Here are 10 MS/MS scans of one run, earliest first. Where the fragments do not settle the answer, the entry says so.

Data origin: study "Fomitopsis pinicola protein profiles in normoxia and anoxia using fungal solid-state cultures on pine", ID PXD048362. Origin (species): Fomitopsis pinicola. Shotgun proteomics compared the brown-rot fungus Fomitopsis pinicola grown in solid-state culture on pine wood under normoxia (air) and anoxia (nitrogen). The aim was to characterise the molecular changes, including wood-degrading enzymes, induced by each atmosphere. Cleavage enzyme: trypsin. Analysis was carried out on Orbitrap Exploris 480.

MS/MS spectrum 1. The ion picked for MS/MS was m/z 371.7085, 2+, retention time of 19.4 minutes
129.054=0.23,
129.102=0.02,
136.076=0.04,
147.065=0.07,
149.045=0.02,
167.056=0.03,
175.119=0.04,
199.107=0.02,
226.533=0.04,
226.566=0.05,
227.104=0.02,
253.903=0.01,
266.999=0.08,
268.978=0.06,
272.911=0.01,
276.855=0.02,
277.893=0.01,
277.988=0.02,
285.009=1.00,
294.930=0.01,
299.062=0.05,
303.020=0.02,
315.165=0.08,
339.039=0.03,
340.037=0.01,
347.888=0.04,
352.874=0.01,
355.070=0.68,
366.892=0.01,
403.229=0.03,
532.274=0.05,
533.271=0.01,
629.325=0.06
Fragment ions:
532.274,y5
629.325,y6
315.165,y6++
129.102,y1-H2O
ID: LPGEAQK - 0.40

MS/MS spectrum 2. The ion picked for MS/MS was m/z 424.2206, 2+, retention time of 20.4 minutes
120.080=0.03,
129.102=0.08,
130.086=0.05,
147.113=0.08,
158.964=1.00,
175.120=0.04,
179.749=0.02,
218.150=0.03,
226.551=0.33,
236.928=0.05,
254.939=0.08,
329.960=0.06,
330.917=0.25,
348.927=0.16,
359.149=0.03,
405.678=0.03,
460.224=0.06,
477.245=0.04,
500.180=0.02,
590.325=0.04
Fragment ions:
147.113,y1
218.150,y2
477.245,y4
590.325,y5
129.102,y1-H2O
130.086,y1-NH3
460.224,y4-NH3
ID: EGALQMAK - 0.90
Elemental formula: C35H62N10O12S | Cleavages seen: 4 of 7 | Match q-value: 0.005

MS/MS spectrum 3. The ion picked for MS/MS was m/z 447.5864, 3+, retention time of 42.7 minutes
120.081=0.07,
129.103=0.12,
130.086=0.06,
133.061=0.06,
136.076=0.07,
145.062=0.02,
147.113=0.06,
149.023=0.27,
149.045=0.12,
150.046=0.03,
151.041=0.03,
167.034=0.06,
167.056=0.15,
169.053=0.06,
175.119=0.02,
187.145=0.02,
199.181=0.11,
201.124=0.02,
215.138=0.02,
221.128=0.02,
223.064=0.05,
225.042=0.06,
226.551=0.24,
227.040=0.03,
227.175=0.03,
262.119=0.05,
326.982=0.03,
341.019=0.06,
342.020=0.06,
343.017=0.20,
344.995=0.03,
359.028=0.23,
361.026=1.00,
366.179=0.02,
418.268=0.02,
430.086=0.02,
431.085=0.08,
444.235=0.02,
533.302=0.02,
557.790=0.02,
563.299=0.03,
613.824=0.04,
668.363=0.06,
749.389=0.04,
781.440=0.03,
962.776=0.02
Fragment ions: nothing assigned
ID: none found

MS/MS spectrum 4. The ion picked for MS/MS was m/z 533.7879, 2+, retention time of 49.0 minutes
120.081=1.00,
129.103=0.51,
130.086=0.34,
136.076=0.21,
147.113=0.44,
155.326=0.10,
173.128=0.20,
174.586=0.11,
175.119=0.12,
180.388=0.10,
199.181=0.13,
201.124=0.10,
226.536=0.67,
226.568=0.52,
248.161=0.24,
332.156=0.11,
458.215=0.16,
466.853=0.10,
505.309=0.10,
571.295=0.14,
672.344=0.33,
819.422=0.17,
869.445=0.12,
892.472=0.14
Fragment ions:
147.113,y1
248.161,y2
458.215,b3
571.295,b4
672.344,b5
819.422,b6
129.103,y1-H2O
130.086,y1-NH3
892.472,y7-H2O
120.081,immonium F
ID: RWDLTFTK - 0.90
Elemental formula: C50H75N13O13 | Cleavages seen: 5 of 7 | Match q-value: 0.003

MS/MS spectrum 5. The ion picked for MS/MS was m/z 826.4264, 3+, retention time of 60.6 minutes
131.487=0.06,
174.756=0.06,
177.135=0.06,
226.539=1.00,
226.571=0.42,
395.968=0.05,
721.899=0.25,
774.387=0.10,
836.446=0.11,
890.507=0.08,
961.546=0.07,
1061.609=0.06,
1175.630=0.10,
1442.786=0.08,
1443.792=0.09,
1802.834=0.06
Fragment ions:
890.507,y8
961.546,y9
1175.630,y11
1442.786,y14
721.899,y14++
1443.792,y14 isotope
ID: LVTEYNSPMPAVDVAHGHLLSAR - 0.60

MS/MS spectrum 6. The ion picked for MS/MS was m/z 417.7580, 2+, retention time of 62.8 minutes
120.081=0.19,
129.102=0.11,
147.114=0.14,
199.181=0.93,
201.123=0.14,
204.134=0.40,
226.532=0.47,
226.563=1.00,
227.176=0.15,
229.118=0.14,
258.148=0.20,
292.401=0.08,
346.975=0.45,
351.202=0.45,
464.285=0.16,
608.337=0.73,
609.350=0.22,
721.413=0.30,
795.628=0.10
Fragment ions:
147.114,y1
204.134,y2
351.202,y3
464.285,y4
608.337,y6
721.413,y7
227.176,b2
129.102,y1-H2O
199.181,a2
201.123,internal-LS
120.081,immonium F
ID: LLSGLFGK - 0.98
Elemental formula: C40H67N9O10 | Cleavages seen: 6 of 7 | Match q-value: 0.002

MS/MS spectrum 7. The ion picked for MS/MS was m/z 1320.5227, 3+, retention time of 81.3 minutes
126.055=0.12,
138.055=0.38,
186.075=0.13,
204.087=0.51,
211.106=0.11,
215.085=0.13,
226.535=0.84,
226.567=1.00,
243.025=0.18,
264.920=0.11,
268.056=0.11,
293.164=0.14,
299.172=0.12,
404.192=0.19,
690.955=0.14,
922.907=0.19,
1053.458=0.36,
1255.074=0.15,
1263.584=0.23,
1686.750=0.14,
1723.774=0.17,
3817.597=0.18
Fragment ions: nothing assigned
ID: none found

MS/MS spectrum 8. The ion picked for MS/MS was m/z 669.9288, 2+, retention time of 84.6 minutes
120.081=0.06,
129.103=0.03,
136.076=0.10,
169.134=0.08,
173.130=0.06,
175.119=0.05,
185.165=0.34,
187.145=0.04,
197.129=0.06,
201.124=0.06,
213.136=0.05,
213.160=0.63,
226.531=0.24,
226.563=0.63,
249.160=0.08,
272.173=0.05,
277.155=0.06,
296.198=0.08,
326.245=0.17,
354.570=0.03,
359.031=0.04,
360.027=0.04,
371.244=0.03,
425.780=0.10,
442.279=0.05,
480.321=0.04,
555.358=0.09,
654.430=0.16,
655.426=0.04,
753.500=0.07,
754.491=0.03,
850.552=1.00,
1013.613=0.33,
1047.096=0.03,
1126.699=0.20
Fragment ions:
175.119,y1
272.173,y2
371.244,y3
442.279,y4
555.358,y5
654.430,y6
1126.699,y10
213.160,b2
185.165,a2
326.245,internal-IVI
136.076,immonium Y
ID: IVVYPIVIAVPR - 0.95
Elemental formula: C66H111N15O14 | Cleavages seen: 7 of 11 | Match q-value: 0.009

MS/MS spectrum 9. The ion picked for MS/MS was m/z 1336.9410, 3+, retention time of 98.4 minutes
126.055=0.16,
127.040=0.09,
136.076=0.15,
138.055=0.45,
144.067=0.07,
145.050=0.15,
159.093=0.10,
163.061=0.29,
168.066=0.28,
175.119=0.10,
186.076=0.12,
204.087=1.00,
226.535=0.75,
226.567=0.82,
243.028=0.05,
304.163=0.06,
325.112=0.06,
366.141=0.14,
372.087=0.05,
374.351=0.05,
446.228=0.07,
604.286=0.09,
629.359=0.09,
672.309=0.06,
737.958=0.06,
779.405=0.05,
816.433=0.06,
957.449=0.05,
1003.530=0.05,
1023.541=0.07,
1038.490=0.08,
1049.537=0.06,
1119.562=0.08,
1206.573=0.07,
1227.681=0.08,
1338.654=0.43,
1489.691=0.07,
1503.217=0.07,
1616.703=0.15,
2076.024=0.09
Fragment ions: nothing assigned
ID: no reliable match

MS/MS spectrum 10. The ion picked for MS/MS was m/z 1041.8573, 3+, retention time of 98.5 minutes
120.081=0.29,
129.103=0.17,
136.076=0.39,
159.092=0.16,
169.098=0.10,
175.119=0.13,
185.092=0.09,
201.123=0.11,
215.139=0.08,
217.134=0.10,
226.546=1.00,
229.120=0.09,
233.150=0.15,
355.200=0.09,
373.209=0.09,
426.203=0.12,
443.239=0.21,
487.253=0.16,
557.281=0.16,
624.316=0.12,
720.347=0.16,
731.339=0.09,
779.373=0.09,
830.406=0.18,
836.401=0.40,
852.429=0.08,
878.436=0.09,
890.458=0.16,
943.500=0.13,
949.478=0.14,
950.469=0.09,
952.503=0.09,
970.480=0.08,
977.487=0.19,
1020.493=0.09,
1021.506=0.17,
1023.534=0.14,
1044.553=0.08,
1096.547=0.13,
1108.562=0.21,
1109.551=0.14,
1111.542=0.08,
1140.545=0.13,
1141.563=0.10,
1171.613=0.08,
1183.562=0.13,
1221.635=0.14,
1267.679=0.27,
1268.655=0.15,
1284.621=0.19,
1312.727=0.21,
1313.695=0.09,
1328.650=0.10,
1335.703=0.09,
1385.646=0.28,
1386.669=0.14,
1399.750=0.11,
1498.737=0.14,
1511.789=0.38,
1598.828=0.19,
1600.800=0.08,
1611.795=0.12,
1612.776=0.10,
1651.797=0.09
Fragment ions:
487.253,y5
624.316,y6
836.401,y8
949.478,y9
1096.547,y10
1183.562,y11
1284.621,y12
1498.737,y14
1611.795,y15
731.339,b6
830.406,b7
943.500,b8
1171.613,b10
129.103,y1-H2O
120.081,immonium F
159.092,immonium W
ID: SKDDVWVIIDNQVLDVTSFLPDHPGGEK - 0.90
Elemental formula: C140H215N35O46 | Cleavages seen: 13 of 27 | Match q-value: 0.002